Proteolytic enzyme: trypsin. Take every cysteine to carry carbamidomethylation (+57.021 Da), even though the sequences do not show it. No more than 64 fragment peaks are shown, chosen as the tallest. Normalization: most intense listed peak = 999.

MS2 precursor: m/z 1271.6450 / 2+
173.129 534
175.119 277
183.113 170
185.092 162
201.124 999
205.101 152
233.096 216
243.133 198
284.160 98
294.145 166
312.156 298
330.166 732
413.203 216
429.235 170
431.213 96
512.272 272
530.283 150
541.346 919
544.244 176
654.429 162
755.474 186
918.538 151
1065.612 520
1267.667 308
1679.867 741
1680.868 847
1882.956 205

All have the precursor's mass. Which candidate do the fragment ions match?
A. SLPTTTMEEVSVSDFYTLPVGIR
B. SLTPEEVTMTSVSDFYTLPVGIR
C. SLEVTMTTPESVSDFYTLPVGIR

C, SLEVTMTTPESVSDFYTLPVGIR.

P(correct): 99%
Peak labels: 173.129 (a_2), 175.119 (y_1), 183.113 (b_2-H2O), 201.124 (b_2), 205.101 (int TM-CO), 233.096 (int TM), 243.133 (int LE), 312.156 (b_3-H2O), 330.166 (b_3), 413.203 (int PESV), 429.235 (b_4), 512.272 (b_5-H2O), 530.283 (b_5), 541.346 (y_5), 654.429 (y_6), 755.474 (y_7), 918.538 (y_8), 1065.612 (y_9), 1267.667 (y_11), 1679.867 (y_15), 1680.868 (y_15+i)